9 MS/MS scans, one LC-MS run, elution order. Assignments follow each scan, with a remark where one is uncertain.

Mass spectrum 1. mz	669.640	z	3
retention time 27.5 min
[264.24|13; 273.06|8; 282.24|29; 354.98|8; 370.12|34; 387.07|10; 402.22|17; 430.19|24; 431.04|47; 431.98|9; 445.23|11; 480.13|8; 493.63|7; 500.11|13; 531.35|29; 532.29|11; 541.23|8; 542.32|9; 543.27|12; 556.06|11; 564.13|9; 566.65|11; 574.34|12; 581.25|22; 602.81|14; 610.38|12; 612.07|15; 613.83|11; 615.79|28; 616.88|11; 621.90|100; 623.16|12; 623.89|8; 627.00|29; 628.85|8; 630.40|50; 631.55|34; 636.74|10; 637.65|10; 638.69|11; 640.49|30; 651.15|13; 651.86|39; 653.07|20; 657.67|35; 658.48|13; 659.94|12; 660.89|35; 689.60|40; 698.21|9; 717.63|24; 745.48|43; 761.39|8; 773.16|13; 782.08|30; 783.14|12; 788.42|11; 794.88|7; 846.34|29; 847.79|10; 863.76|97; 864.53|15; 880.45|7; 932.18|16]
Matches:
1. SGHYERDNSDTDVENIR, almost certain
Interpreted peaks: y15^3 at 621.90, y14^2 at 863.76, y5 at 630.40, y6 at 745.48, b12^2 at 689.60, y13^2 at 782.08, b3 at 282.24, y4 at 531.35, y7 at 846.34, y12^2 at 717.63, b10^2 at 581.25, y3 at 402.22, y15^2 at 932.18, b3-18 at 264.24, b5 at 574.34, b4 at 445.23, y4 13C at 532.29

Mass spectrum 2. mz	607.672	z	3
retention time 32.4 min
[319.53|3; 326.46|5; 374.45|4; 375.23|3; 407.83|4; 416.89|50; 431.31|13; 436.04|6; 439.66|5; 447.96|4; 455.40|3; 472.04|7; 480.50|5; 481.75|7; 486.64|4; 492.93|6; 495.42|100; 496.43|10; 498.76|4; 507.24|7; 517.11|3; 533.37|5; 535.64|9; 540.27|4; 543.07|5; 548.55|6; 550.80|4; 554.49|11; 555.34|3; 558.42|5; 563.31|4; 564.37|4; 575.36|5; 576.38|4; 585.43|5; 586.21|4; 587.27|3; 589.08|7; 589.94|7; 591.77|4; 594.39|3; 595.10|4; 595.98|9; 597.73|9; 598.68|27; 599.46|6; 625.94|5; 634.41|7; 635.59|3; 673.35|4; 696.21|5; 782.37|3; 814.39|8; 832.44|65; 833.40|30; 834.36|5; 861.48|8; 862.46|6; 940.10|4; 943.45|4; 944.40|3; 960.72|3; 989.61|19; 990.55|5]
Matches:
1. KPTQVPPLQPTTEQEK, almost certain
Interpreted peaks: b9^2 at 495.42, y7 at 832.44, y7^2 at 416.89, y7 13C at 833.40, b9 at 989.61, b8^2 at 431.31, b5 at 554.49, b8 at 861.48, b9 13C at 990.55, y4 at 533.37, b5 13C at 555.34, b4 at 455.40

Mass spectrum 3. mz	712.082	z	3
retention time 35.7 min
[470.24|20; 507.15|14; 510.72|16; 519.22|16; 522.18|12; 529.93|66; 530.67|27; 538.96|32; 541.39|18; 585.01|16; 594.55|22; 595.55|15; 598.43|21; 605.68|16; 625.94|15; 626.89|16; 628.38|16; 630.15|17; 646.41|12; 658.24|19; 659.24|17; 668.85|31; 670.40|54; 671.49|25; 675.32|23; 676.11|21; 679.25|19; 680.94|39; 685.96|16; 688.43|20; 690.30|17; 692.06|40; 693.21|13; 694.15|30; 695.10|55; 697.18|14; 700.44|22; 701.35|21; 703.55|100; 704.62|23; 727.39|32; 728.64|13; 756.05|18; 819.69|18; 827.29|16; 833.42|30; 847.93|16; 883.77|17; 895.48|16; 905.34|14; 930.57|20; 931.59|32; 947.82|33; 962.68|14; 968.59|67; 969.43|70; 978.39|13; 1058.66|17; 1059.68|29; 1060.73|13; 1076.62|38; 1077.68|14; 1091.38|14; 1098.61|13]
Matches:
1. VVNQELHKGAPYAPLLEKK, highly likely
Interpreted peaks: y17^2 at 968.59, y9^2 at 529.93, b10 at 1076.62, b10^2 at 538.96, y6 at 727.39, b12^2 at 668.85, b17^2 or b8-18 at 930.57, y9 at 1058.66, b10 13C at 1077.68

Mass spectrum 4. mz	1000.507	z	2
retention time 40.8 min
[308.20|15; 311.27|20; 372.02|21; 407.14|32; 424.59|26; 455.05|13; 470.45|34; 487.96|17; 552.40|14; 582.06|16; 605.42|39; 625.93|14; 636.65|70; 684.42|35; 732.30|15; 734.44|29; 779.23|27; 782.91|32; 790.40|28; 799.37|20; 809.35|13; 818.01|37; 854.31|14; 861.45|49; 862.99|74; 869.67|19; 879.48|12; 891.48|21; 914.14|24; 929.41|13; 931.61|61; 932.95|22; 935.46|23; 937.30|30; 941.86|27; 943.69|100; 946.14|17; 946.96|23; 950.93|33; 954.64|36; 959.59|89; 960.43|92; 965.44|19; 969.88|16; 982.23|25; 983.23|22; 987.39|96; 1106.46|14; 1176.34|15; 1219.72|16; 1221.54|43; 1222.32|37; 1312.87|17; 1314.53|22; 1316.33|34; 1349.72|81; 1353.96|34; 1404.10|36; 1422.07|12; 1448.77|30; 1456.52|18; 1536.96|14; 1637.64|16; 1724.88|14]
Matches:
1. QM[+15.9949]IYVKDENGLYTANPK, highly likely
Interpreted peaks: y12 at 1349.72, y15^2 at 862.99, y11 at 1221.54, y13 at 1448.77, b6 at 779.23, b3-17 at 372.02, b4 at 552.40, y15 at 1724.88, y10 at 1106.46

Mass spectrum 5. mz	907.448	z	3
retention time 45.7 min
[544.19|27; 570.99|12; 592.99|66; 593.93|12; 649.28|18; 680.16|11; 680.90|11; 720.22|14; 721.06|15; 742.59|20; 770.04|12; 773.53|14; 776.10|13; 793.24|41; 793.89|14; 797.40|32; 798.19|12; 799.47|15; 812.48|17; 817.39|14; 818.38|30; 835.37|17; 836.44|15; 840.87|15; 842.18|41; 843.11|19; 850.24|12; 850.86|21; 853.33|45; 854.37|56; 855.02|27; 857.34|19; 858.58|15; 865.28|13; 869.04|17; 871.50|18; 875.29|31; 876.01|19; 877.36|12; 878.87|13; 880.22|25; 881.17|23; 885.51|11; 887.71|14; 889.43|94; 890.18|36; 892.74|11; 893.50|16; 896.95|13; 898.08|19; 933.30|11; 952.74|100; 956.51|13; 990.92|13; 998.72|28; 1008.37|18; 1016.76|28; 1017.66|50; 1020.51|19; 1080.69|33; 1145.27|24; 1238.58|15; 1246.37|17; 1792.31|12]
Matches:
1. NTDTEKQGYVTGLEPGTSFSYNRR, highly likely
Interpreted peaks: y17^2 at 952.74, y10^2 at 592.99, y6 or y15^2 at 842.18, y14^2 at 793.24, y19^2 at 1080.69, y21^3 at 797.40, y18^2 at 1016.76, b5-17 or y9^2 at 544.19, y20^2 at 1145.27, y13^2 at 742.59, b8-17 at 857.34, b9-17 at 1020.51, y19^3 at 721.06, b7 or b15^2 at 817.39

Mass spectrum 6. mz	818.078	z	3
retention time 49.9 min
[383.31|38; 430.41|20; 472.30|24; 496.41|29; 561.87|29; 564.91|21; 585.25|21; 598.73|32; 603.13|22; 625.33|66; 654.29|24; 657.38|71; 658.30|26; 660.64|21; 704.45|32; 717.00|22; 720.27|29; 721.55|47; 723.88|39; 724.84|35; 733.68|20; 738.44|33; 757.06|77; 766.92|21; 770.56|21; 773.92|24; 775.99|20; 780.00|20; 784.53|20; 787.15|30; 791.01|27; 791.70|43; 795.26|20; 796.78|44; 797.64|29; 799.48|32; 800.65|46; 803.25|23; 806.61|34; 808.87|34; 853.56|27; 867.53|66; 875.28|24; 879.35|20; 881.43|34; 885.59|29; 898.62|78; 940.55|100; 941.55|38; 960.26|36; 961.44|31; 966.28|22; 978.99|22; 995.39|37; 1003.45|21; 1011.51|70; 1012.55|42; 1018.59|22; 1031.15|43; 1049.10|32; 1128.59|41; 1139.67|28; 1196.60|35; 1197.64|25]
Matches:
1. M[+15.9949]MIHQPLGGFQGQASDIEIHAR, about even
2. MM[+15.9949]IHQPLGGFQGQASDIEIHAR, about even
Interpreted peaks (best match): y8 at 940.55, y17^2 at 898.62, b14^2 at 757.06, b5 or b12^2 at 657.38, y9 at 1011.51, b7 at 867.53, y5 at 625.33, b13^2 at 721.55, b15^2 at 800.65, y19^2 at 1031.15, y9 13C at 1012.55, b10 at 1128.59, y8 13C at 941.55, y3 at 383.31, y11 at 1196.60, y6 at 738.44, y11^2 at 598.73, y4 at 496.41, y10 at 1139.67, y7 at 853.56, y11 13C at 1197.64, b18^2 at 978.99, b10^2 at 564.91, y15-18^2 at 784.53

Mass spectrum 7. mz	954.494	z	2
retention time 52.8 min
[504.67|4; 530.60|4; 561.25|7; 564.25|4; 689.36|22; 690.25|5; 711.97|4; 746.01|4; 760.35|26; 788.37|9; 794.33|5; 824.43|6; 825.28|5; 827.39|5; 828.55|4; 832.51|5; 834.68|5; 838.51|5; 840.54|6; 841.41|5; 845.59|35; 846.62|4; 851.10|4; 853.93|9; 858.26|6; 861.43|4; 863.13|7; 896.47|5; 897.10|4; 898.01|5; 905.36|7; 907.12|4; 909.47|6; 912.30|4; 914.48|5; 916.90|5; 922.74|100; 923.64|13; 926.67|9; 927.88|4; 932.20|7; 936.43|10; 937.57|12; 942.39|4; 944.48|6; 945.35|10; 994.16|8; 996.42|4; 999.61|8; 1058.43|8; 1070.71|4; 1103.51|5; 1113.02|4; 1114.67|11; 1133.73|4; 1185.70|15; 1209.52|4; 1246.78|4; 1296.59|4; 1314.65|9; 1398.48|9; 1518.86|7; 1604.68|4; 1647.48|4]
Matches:
1. M[+15.9949]IEGFEAGLVGVKAGEER, almost certain
Interpreted peaks: y8 at 845.59, y15^2 at 760.35, y6 at 689.36, y12 at 1185.70, y11 at 1114.67, p-18^2 at 945.35, a9 at 936.43, y7 at 788.37, y13 at 1314.65, y15 at 1518.86, y5 at 561.25, y9 at 944.48, y16^2 at 824.43, b7 at 794.33, y6 13C at 690.25, y8-18 at 827.39, y8 13C at 846.62, b16 at 1604.68

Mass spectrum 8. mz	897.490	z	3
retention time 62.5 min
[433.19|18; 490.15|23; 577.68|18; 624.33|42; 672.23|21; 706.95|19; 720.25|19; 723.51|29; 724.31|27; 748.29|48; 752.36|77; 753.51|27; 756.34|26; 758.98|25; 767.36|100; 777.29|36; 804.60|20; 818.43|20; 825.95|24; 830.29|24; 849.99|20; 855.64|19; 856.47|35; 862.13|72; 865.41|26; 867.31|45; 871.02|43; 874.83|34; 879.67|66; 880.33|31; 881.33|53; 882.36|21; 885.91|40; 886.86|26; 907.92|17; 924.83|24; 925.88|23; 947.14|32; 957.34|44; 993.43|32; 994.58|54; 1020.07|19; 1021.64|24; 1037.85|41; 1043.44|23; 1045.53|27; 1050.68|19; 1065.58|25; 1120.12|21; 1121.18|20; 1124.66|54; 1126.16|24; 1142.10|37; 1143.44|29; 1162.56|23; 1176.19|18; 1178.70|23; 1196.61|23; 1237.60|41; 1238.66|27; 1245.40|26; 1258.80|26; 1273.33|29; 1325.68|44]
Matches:
1. ARLPEGVSALSDEQLMQLKNTYVK, highly likely
Interpreted peaks: y6 at 752.36, y9 at 1124.66, b10 at 994.58, b9 at 881.33, y12^2 at 748.29, b13 at 1325.68, y5 or b6 at 624.33, y10 at 1237.60, y8 at 993.43, b7 at 723.51, y10 13C at 1238.66, y6 13C at 753.51, y7 at 865.41, b12 at 1196.61, b9 13C at 882.36

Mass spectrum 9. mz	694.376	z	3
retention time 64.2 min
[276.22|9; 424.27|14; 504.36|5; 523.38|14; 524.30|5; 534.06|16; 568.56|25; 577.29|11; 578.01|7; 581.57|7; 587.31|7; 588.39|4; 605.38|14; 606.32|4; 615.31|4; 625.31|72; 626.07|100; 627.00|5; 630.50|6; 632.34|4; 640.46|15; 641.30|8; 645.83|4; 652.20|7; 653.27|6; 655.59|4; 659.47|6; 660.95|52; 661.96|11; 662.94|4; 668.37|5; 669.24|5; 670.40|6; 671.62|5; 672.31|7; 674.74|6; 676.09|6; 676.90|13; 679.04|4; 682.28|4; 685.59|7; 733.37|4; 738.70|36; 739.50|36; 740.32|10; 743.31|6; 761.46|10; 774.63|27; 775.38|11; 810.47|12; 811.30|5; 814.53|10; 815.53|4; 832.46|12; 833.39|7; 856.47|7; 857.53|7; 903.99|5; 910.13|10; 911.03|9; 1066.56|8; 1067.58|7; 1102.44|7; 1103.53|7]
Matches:
1. VYSLAAVGAPPMSVPHLDTR, almost certain
Interpreted peaks: y11^2 at 625.31, y12^2 at 660.95, y14^2 at 738.70, y15^2 at 774.63, b6 at 605.38, b9 at 832.46, y10^2 or a6 at 577.29, b9-18 at 814.53, y18^2 at 910.13, b8 at 761.46, y2 at 276.22, b9 13C at 833.39, b6-18 at 587.31, y4 at 504.36, b9-18 13C at 815.53, b6 13C at 606.32

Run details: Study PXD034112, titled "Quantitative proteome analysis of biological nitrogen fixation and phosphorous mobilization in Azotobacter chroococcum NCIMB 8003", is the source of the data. Label-free quantitative proteomics of the free-living diazotroph Azotobacter chroococcum grown under nitrogen-fixing (diazotrophic) and/or phosphorus-mobilizing conditions. Cells were sampled at matched growth and consumption rates to compare proteome changes between conditions. The dataset was later reanalysed to test how statistical methods affect functional enrichment. Sample conditions: organism: Azotobacter chroococcum; strain: NCIMB 8003; material: cells. Protease for the digest: trypsin. For these measurements the instrument was Orbitrap Fusion and fragmentation was done by CID. Fragment m/z values are accurate only to about 0.5.